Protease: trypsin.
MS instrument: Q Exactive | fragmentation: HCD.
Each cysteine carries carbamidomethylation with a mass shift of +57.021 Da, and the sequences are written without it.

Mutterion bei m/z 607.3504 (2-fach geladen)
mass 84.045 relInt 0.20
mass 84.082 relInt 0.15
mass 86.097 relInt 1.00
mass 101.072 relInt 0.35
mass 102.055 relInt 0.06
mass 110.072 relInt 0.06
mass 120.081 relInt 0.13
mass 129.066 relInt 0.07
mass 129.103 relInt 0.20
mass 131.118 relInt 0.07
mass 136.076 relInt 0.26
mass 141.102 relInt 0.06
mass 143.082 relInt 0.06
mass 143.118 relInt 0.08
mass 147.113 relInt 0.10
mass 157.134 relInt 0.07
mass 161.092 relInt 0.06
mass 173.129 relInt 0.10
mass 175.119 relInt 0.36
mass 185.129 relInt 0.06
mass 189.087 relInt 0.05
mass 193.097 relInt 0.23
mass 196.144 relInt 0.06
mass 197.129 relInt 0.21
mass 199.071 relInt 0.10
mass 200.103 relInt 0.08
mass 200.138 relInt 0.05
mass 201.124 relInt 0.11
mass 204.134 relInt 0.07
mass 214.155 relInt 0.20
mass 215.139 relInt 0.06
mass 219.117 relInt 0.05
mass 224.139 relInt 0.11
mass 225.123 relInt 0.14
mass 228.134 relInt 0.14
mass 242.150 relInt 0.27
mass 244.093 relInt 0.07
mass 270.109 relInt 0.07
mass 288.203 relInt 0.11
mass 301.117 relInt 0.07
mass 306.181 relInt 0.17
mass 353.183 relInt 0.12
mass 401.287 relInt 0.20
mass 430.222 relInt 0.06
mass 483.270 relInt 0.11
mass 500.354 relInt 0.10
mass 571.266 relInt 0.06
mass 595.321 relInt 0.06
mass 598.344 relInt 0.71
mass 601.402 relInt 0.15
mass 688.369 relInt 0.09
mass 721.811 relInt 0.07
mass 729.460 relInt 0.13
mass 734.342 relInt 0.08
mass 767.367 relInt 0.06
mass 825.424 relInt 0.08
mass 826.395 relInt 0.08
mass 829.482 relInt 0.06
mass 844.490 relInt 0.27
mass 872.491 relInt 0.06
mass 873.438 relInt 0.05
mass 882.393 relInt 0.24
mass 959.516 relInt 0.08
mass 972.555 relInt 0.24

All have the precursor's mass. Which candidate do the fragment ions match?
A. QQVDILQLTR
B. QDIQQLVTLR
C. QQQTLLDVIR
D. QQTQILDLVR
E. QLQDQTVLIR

Candidate E.

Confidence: very high
Peaks accounted for: L/I immonium (86.10), precursor-H2O²⁺ (598.34), y1 (175.12), a1 (101.07), b2 (242.15), y7 (844.49), y8 (972.56), a2 (214.16), y3 (401.29), Q-NH3 immonium (84.05), y5 (601.40), b2-NH3 (225.12), y6 (729.46), b3-NH3 (353.18), internal-TV (201.12), b2-H2O (224.14), y2 (288.20), y4 (500.35), internal-TV-CO (173.13), internal-QD (244.09)